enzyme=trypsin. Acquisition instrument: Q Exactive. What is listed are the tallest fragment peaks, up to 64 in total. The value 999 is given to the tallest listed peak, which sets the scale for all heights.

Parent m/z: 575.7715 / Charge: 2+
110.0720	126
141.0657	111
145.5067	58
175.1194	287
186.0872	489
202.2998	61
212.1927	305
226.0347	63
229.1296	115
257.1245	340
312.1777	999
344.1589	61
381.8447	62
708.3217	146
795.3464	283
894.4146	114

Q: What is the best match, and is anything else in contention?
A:
1) GGAAVSSHGDHR	0.99

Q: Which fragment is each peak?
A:
y2: 312.1777
b3: 186.0872
b4: 257.1245
y1: 175.1194
y7: 795.3464
y6: 708.3217
Imm-H: 110.0720
a4: 229.1296
y8: 894.4146

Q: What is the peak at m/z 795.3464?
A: The ion y7 accounts for m/z 795.3464: the last 7 residues (SSHGDHR), charge 1+.

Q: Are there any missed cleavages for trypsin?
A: None present.

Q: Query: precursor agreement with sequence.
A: The calculated value is m/z 575.7710, and the resulting error is +0.8 ppm.